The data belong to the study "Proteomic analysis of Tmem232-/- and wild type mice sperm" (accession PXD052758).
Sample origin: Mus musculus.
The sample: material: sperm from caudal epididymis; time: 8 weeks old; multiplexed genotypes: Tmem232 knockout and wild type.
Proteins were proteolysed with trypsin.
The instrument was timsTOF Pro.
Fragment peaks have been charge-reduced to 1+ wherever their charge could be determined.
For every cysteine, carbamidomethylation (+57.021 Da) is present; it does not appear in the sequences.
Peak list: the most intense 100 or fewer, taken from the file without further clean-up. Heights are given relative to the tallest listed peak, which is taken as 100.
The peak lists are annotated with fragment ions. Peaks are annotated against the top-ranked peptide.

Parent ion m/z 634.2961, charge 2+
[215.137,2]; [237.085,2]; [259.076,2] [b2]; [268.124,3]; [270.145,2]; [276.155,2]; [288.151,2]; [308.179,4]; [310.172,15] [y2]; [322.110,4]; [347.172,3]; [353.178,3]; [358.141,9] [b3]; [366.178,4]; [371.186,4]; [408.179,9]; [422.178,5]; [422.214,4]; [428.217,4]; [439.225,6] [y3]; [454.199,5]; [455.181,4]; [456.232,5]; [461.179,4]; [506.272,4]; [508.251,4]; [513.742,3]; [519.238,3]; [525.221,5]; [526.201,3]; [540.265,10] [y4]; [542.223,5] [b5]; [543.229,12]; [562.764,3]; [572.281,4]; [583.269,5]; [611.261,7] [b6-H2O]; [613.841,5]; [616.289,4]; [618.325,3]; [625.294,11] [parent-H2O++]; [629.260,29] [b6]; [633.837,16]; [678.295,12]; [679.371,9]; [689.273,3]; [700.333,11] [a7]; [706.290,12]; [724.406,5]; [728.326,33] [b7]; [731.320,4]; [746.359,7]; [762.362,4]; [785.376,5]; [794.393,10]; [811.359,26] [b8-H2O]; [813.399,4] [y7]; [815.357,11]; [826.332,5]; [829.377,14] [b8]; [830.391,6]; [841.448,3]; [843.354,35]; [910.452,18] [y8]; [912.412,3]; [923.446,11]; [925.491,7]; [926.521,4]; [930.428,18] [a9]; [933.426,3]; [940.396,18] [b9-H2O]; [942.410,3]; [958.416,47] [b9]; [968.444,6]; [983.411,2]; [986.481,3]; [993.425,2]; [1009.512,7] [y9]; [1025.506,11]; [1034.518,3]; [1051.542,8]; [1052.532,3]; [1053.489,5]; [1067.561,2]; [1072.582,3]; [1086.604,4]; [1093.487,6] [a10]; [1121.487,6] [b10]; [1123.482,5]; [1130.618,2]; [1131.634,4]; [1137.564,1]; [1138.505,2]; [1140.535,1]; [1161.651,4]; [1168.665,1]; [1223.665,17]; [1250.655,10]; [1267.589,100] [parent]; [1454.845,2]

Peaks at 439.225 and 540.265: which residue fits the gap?
The residue mass of threonine (T) is 101.048, which matches the gap of 101.040.

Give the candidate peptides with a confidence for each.
M(ox)E(-h2o)VPSSVTEYK (high)

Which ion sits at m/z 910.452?
m/z 910.452 corresponds to y8, i.e. the last 8 residues (PSSVTEYK), charge 1+.